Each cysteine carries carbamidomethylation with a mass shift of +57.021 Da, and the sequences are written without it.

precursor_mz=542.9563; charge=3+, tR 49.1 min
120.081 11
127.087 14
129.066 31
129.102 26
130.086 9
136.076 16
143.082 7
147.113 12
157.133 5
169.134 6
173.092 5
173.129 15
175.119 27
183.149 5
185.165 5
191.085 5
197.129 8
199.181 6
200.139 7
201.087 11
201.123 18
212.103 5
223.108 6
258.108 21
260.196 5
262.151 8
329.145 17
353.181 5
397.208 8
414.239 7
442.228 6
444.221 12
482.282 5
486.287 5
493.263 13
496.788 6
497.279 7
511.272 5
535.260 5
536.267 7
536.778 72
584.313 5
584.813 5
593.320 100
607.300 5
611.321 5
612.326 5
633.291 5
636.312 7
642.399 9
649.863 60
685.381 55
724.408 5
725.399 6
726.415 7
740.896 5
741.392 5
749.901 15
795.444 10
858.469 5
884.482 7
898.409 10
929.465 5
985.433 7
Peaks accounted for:
175.119 y1
444.221 y4
493.263 y9^2+
536.778 y10^2+
593.320 y11^2+
649.863 y12^2+
685.381 y13^2+
749.901 y14^2+
129.066 b2
258.108 b3
329.145 b4
442.228 b5
584.313 y11-H2O^2+
584.813 y11-NH3^2+
740.896 y14-H2O^2+
741.392 y14-NH3^2+
173.092 int(AE-CO)
173.129 int(LS-CO)
201.087 int(AE)
201.123 int(LS)
Possible sequences:
1) GAEALLSNTGLRPGDR: 99%
PTMs: none; Precursor mass error: -0.9 ppm; Matched intensity: 61%; Backbone bonds with an ion: 8 of 15; Protein's organism: Nasonia vitripennis; Residues whose order the peaks leave open: G1-A2, N8-R12, P13-D15

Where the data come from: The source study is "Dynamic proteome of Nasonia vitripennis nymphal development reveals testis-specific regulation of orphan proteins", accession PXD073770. Origin (species): Nasonia vitripennis. Digested with trypsin. The peptides were measured on Q Exactive HF.